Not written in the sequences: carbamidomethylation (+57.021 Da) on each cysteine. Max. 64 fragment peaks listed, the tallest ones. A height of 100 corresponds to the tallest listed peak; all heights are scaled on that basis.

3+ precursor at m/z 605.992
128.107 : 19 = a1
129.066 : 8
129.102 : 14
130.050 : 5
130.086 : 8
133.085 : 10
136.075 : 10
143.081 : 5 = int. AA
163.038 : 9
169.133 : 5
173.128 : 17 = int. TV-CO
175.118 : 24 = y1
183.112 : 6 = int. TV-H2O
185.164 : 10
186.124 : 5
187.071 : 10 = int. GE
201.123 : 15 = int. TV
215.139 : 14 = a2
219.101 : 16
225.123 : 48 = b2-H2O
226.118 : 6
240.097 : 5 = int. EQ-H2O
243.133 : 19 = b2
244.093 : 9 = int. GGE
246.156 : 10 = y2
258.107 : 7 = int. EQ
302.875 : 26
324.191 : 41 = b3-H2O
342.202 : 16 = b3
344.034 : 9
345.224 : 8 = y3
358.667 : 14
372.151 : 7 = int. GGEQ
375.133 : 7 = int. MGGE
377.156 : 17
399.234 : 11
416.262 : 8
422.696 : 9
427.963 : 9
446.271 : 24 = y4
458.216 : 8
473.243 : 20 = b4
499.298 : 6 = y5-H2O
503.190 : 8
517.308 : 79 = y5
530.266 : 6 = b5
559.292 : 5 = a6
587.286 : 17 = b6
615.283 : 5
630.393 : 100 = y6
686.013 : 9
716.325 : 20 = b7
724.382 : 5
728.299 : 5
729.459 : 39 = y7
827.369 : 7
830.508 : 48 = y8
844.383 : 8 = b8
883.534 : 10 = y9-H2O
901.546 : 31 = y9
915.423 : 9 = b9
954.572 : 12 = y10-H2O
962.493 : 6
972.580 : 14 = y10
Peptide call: (ac)-ISVMGGEQAATVLATVAR
Confidence: 0.85
Close rivals: other 0.15
Modifications: acetylation on the N-terminus; Elemental formula: C77H134N22O26S; Calculated monoisotopic mass: 1814.9560 Da; Bond coverage: 16 of 17; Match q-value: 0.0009; From protein: Methylcrotonoyl-CoA carboxylase beta chain, mitochondrial (Mccc2, Q3ULD5); Location: 470-487; Measured neutral mass: 1814.954 Da; Residues whose order the peaks leave open: I1-S2

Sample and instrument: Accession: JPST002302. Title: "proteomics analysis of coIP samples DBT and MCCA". The sample derives from Mus musculus. The protein sample was treated with trypsin for digestion. For these measurements the instrument was Q Exactive and fragmentation was done by HCD.